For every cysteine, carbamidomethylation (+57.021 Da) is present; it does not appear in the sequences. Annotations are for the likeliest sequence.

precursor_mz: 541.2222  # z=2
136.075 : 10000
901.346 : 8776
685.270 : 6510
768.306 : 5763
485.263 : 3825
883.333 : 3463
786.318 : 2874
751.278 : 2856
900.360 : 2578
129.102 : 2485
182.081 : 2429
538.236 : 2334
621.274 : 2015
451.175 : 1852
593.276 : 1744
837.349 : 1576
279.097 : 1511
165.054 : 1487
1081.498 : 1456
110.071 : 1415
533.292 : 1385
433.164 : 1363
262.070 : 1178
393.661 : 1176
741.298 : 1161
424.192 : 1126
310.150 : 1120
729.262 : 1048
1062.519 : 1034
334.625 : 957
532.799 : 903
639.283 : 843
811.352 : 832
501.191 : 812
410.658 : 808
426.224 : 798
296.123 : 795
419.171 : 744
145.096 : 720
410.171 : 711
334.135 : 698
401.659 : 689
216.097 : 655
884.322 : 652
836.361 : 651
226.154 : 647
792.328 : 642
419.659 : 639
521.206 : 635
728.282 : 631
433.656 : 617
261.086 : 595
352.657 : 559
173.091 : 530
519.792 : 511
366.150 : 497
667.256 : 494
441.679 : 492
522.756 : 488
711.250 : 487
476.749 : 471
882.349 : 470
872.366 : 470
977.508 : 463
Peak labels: 136.08 Imm-Y, 685.27 b6, 768.31 b7-H2O, 883.33 b8-NH3, 786.32 b7, 900.36 b8, 182.08 y1, 538.24 b5, 621.27 b6-CH4SO, 279.10 y2-NH3, 110.07 Imm-H, 393.66 b7++, 424.19 b4, 310.15 b3, 334.63 b6-NH3++, 296.12 y2, 145.10 a2, 334.14 b6-H2O++, 216.10 TN internal, 836.36 b8-CH4SO, 521.21 b5-NH3, 173.09 b2, 366.15 HNN internal, 667.26 b6-H2O, 441.68 b8-H2O++, 882.35 b8-H2O, 872.37 a8
Hits:
#1 TAHNNM(ox)TNY [99%]
Elemental formula: C43H64N14O17S; Explained intensity: 52%; Bond coverage: 7 of 8; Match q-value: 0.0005

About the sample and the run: Sample details: organism: Homo sapiens infected with Mycobacterium bovis BCG; strain: THP-1; material: macrophage-like cells (PMA-differentiated); treatment: infection with BCG-GFP; extract: HLA class I-bound peptides (W6/32 immunoprecipitation); fraction: pooled odd HPLC fractions. Protease digestion: not performed. These spectra were measured on Orbitrap Fusion Lumos.